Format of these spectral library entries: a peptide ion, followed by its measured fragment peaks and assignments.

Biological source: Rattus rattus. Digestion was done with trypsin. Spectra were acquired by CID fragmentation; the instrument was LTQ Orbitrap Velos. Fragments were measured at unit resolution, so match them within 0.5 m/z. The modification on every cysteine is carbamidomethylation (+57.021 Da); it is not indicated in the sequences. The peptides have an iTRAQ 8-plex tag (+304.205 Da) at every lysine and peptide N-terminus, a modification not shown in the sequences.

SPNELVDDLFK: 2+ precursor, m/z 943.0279
picco 1580.77: 100.00, picco 1581.82: 81.49, picco 1493.85: 80.76 "y10"
picco 1494.85: 57.42 "y10 13C", picco 711.61: 56.20 "y3", picco 1174.69: 53.52 "b8"
picco 826.65: 48.51 "y4", picco 1059.65: 44.21 "b7", picco 392.35: 37.87 "b1"
picco 374.36: 33.15, picco 451.43: 32.84 "y1", picco 1175.66: 28.64 "b8 13C"
picco 1666.89: 28.05, picco 1060.65: 24.10 "b7 13C", picco 845.60: 23.55 "b5"
picco 732.51: 23.46 "b4", picco 827.64: 22.52 "y4 13C", picco 712.62: 22.33 "y3 13C"
picco 1434.78: 20.61 "b10", picco 1667.87: 18.35, picco 1040.73: 18.29 "y6"
picco 598.48: 18.04 "y2", picco 1582.82: 17.77, picco 1562.82: 17.14
picco 1435.77: 17.07 "b10 13C", picco 1153.80: 17.04 "y7", picco 1287.74: 15.37 "b9"
picco 1563.87: 14.03, picco 1041.68: 13.93, picco 1664.86: 12.73
picco 1665.87: 12.27, picco 1047.67: 11.26, picco 1156.72: 9.47 "b8-H2O"
picco 1154.75: 9.39 "y7 13C", picco 1495.87: 8.50, picco 1452.78: 8.17
picco 990.73: 8.06, picco 1288.72: 7.55 "b9 13C", picco 846.57: 7.53 "b5 13C"
picco 1282.83: 7.38 "y8", picco 991.72: 7.23, picco 774.83: 7.16
picco 1048.71: 7.12, picco 1157.73: 6.88, picco 1740.00: 6.62
picco 1476.92: 6.53 "y10-NH3", picco 709.21: 6.48, picco 393.31: 6.43 "b1 13C"
picco 828.64: 6.17, picco 1493.00: 6.17, picco 1451.84: 6.04
picco 710.41: 6.04, picco 1189.72: 6.03, picco 452.45: 6.02 "y1 13C"
picco 714.49: 5.78 "b4-H2O", picco 1146.56: 5.75, picco 1662.88: 5.62
picco 910.40: 5.54, picco 599.44: 5.31 "y2 13C", picco 1475.88: 5.25 "y10-H2O"
picco 1396.86: 5.17 "y9", picco 1174.03: 5.17, picco 1147.68: 5.14
picco 783.48: 5.13
Reliability: confident

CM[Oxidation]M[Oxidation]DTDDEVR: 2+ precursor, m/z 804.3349
picco 772.56: 100.00, picco 274.24: 78.32 "y2", picco 740.60: 38.92
picco 518.25: 26.27 "y4", picco 734.43: 24.11 "y6", picco 773.48: 19.23
picco 403.31: 16.46 "y3", picco 874.43: 8.83 "b4", picco 275.24: 8.48
picco 302.22: 8.08, picco 746.43: 8.07, picco 465.30: 7.62 "b1"
picco 489.36: 7.53, picco 735.45: 7.24 "y6 13C", picco 373.32: 6.96
picco 810.43: 6.96, picco 1026.52: 6.81, picco 1090.51: 6.28 "b6"
picco 1239.52: 6.15, picco 1303.58: 6.07, picco 1205.59: 5.92 "b7"
picco 1141.56: 5.52, picco 519.24: 5.51 "y4 13C", picco 374.31: 5.40
picco 1206.54: 5.03 "b7 13C", picco 962.53: 4.99, picco 1270.58: 4.77
picco 1334.70: 4.69 "b8", picco 1077.53: 4.46, picco 741.39: 4.44
picco 1079.61: 4.22, picco 1175.66: 3.86, picco 257.15: 3.65 "y2-NH3"
picco 1176.50: 3.38, picco 875.52: 3.35 "b4 13C", picco 1240.49: 3.29
picco 1027.56: 3.18, picco 1015.56: 3.14, picco 932.48: 2.75
picco 404.38: 2.69 "y3 13C", picco 806.52: 2.68, picco 1335.69: 2.67 "b8 13C"
picco 763.37: 2.58, picco 1142.49: 2.52, picco 764.13: 2.50
picco 1271.58: 2.44, picco 742.44: 2.42, picco 711.02: 2.30
picco 1091.53: 2.22 "b6 13C", picco 933.45: 2.21, picco 377.42: 2.19
picco 849.50: 2.17 "y7", picco 633.38: 2.15 "y5", picco 466.36: 2.13 "b1 13C"
picco 1241.52: 2.09, picco 548.37: 2.05, picco 1207.52: 2.04
picco 1080.56: 2.02, picco 768.40: 1.96, picco 612.41: 1.85 "b2"
picco 385.36: 1.83 "y3-H2O", picco 730.62: 1.82, picco 831.46: 1.82 "y7-H2O"
picco 245.26: 1.79
Reliability: confident

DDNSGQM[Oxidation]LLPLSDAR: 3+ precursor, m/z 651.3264
picco 658.42: 100.00 "y6", picco 534.76: 35.33 "b7++", picco 659.41: 30.66 "y6 13C"
picco 591.48: 21.69 "b8++", picco 246.15: 15.09 "y2", picco 771.49: 13.18 "y7"
picco 772.58: 6.46 "y7 13C", picco 616.04: 6.33, picco 448.29: 5.73 "y4"
picco 884.63: 5.64 "y8", picco 582.51: 5.08 "b8-H2O++", picco 420.31: 5.01 "b1"
picco 525.81: 4.59 "b7-H2O++", picco 1294.75: 4.16 "b9", picco 660.45: 4.10
picco 1181.59: 3.90 "b8", picco 535.98: 3.77, picco 229.15: 3.51 "y2-NH3"
picco 1068.49: 3.06 "b7", picco 330.15: 2.83, picco 413.20: 2.80
picco 219.28: 2.69, picco 592.45: 2.53, picco 211.18: 2.44
picco 361.39: 2.43 "y3", picco 247.34: 2.40, picco 583.30: 2.22
picco 990.54: 2.16, picco 885.66: 2.14 "y8 13C", picco 517.30: 2.07 "b2-H2O"
picco 233.19: 2.03, picco 451.47: 1.98, picco 1069.48: 1.90 "b7 13C"
picco 386.32: 1.88, picco 533.19: 1.67, picco 577.36: 1.67
picco 617.07: 1.63, picco 921.29: 1.60, picco 580.37: 1.41
picco 374.38: 1.38, picco 922.28: 1.38, picco 1182.52: 1.37 "b8 13C"
picco 607.64: 1.34, picco 449.30: 1.33 "y4 13C", picco 305.31: 1.31
picco 867.39: 1.26, picco 565.41: 1.25, picco 736.46: 1.22
picco 889.05: 1.22, picco 548.10: 1.20, picco 559.35: 1.20
picco 599.44: 1.14, picco 551.29: 1.14, picco 877.54: 1.13
picco 201.19: 1.11, picco 875.51: 1.08, picco 612.55: 1.07
picco 516.30: 1.05, picco 298.21: 1.03, picco 561.30: 1.02
picco 762.49: 1.02
Reliability: confident

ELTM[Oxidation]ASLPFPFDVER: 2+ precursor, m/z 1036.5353
picco 1004.89: 100.00, picco 1006.63: 38.26 "y8", picco 1005.70: 24.32
picco 1007.61: 20.01 "y8 13C", picco 762.52: 12.27 "y6", picco 434.38: 10.58 "b1"
picco 984.71: 9.35, picco 1206.69: 9.11 "y10", picco 1277.66: 7.09 "y11"
picco 995.92: 6.77, picco 1574.84: 6.56, picco 1119.63: 6.52 "y9"
picco 1461.77: 6.50, picco 1048.68: 6.46 "b7-H2O", picco 547.39: 6.41 "b2"
picco 1704.83: 6.34, picco 1066.65: 6.33 "b7", picco 403.35: 6.05 "y3"
picco 1703.85: 5.91, picco 1207.68: 5.84 "y10 13C", picco 1002.72: 5.40
picco 1360.73: 5.09, picco 802.56: 4.80, picco 1575.82: 4.77
picco 1768.86: 4.52, picco 1278.65: 4.43 "y11 13C", picco 953.64: 4.38 "b6"
picco 1008.60: 4.26, picco 889.62: 4.26, picco 1767.87: 4.25
picco 1120.65: 4.22 "y9 13C", picco 1462.77: 4.13, picco 871.69: 4.03
picco 731.56: 3.98, picco 1639.75: 3.84, picco 866.64: 3.83 "b5"
picco 935.55: 3.74 "b6-H2O", picco 763.52: 3.74, picco 630.48: 3.67 "b3-H2O"
picco 1638.77: 3.60, picco 985.71: 3.43, picco 648.52: 3.39 "b3"
picco 1310.73: 3.38 "b9", picco 1361.72: 3.29, picco 1067.67: 3.07 "b7 13C"
picco 795.45: 2.88 "b4", picco 1705.84: 2.85, picco 1769.90: 2.80
picco 1049.67: 2.73 "b7-H2O 13C", picco 1526.76: 2.71, picco 1246.74: 2.61
picco 1311.70: 2.61 "b9 13C", picco 1525.77: 2.60 "y13", picco 1670.80: 2.43 "b12 13C"
picco 604.46: 2.40, picco 1605.87: 2.38, picco 1640.87: 2.21
picco 1669.85: 2.14 "b12", picco 996.69: 2.10, picco 1463.74: 2.10
picco 1789.96: 2.03, picco 1576.81: 1.84, picco 518.38: 1.66 "y4"
picco 986.91: 1.63
Reliability: confident